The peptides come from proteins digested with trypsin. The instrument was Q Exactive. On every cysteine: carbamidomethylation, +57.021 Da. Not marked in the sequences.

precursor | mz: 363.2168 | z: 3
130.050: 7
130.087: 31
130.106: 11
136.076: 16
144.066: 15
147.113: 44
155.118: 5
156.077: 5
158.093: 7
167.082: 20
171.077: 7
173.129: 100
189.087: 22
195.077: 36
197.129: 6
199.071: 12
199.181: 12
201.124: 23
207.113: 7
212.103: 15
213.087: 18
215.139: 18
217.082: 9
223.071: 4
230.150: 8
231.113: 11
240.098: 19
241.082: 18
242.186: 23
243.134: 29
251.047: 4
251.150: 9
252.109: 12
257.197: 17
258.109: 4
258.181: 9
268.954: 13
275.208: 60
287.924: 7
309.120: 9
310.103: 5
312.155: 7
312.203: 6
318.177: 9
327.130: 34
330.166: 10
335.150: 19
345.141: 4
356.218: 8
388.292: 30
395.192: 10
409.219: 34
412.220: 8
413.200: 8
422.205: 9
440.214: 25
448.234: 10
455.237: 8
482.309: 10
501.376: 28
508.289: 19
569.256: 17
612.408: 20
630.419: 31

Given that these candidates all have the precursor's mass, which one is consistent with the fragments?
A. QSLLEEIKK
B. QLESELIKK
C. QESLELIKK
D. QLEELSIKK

C: QESLELIKK.

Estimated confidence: confident, 99%
Matched peaks: 147.113 [y1], 275.208 [y2], 388.292 [y3], 501.376 [y4], 630.419 [y5], 258.109 [b2], 345.141 [b3], 130.087 [y1-NH3], 257.197 [y2-H2O], 258.181 [y2-NH3], 612.408 [y5-H2O], 240.098 [b2-H2O], 241.082 [b2-NH3], 327.130 [b3-H2O], 440.214 [b4-H2O], 569.256 [b5-H2O], 312.155 [internal-ESL-H2O], 330.166 [internal-ESL], 356.218 [internal-LEL]